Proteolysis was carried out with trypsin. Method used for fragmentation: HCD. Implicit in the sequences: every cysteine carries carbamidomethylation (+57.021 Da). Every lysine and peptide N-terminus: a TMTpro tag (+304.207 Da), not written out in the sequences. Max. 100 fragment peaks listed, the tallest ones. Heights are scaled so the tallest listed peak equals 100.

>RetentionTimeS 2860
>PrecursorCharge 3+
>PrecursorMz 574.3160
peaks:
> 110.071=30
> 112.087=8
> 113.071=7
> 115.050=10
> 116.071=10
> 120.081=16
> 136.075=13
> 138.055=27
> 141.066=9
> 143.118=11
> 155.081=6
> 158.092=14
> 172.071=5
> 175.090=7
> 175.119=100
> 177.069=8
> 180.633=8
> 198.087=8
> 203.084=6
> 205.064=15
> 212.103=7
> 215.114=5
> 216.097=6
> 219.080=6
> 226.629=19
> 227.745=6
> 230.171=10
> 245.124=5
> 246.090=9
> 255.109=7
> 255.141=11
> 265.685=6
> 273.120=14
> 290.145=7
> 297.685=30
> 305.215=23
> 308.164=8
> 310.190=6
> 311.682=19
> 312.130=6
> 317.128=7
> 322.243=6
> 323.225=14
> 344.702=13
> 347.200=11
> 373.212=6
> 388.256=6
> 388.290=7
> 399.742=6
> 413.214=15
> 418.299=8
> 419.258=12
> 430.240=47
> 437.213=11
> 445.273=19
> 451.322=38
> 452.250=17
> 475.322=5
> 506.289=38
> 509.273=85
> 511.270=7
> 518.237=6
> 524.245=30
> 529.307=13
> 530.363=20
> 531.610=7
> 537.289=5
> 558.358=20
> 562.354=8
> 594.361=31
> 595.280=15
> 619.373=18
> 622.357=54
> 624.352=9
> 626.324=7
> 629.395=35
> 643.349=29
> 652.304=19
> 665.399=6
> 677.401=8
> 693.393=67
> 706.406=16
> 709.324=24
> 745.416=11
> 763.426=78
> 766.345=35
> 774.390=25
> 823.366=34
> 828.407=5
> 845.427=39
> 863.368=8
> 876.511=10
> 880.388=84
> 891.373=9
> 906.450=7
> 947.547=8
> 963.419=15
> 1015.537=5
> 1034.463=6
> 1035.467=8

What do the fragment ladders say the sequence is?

For precursor m/z 574.3160 and charge 3+: neutral mass 1719.926 Da.

We read the y series from the C-terminus, starting from water plus a proton (19.018):
y1 175.119: +156.101 = R
y? 430.240: +255.121 = a gap of unknown composition
y? 529.307: +99.067 = V
y? 643.349: +114.042 = N
y? 774.390: +131.041 = M
y? 845.427: +71.037 = A
y? 1015.537: +170.110 = a gap that could be A + V, or G + L/I
Remainder from the last y ion to MH+: 705.40 = a gap of unknown composition

b fragments, read from the N-terminus, starting with one proton (1.007):
b1 419.258: +418.251 = N with the terminal +304.21
b2 506.289: +87.031 = S
b3 619.373: +113.084 = L/I
b4 706.406: +87.033 = S
b5 763.426: +57.020 = G
b6 876.511: +113.085 = L/I
b7 947.547: +71.036 = A

That gives NSLSGLAMNV[gap 255.121]R; these steps do not settle the rest. Read L as L or I.

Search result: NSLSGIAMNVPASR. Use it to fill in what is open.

Gap 255.121 -> PAS (255.122)
Total: 1719.926 Da calculated, 1719.926 Da from the precursor.

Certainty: 99%
Marked peaks: R-NH3 immonium (112.087), y1-NH3 (158.092), y1 (175.119), y2-NH3 (245.124), whole tag (305.215), int(AMN) (317.128), y4-NH3 (413.214), b1 (419.258), y4 (430.240), b2 (506.289), y5 (529.307), b3 (619.373), y6-NH3 (626.324), y6 (643.349), b4 (706.406), b5-H2O (745.416), b5 (763.426), y7 (774.390), y8-NH3 (828.407), y8 (845.427), b6 (876.511), b7 (947.547), y10 (1015.537)